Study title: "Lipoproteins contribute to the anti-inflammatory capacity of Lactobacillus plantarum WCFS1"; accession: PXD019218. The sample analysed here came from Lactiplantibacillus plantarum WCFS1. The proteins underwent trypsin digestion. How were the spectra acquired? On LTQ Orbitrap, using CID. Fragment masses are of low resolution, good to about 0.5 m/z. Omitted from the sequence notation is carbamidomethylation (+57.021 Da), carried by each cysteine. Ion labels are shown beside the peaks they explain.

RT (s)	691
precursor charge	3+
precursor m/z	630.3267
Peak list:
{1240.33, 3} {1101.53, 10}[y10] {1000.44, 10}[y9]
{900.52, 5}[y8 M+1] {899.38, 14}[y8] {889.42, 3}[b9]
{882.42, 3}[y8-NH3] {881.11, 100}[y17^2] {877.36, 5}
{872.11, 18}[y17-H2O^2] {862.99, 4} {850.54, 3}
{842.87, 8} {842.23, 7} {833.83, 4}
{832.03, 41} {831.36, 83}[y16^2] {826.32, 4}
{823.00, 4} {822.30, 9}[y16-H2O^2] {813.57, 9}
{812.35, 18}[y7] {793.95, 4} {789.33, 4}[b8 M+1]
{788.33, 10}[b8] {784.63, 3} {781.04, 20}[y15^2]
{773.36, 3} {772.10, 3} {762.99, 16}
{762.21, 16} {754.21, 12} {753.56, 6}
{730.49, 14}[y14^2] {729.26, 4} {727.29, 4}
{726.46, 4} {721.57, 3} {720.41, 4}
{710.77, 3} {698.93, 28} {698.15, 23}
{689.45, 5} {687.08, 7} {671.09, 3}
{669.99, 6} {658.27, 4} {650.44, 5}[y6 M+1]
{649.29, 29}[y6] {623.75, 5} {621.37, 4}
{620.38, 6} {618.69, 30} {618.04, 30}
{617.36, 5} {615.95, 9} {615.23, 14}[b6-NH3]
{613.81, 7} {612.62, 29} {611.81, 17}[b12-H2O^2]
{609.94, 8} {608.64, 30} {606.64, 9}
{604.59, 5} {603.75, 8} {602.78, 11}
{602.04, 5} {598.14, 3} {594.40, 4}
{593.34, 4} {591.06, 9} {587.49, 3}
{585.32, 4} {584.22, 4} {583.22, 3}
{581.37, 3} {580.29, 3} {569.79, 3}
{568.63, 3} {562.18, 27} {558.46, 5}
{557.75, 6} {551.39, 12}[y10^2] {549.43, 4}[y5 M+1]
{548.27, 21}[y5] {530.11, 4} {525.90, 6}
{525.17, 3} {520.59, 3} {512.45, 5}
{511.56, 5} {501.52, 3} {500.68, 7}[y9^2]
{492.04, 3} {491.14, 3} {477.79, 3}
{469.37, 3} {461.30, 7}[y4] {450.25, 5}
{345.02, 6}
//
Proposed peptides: {"KVTTSDGVTTSYTSTGKR": "confident, 99%"}
Molecular formula: C78H133N23O31 | Monoisotopic mass: 1887.9538 Da | Mass error: +2.4 ppm | Share of listed intensity explained: 43% | Backbone bonds with an ion: 11 of 17 | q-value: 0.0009 | Protein: Transpeptidase-transglycosylase (Penicillin binding protein 1A) (pbp1A, F9UPA5) | Location: 517-534 | Taxon: Lactiplantibacillus plantarum | Order taken from the database: S5-V8, T15-R18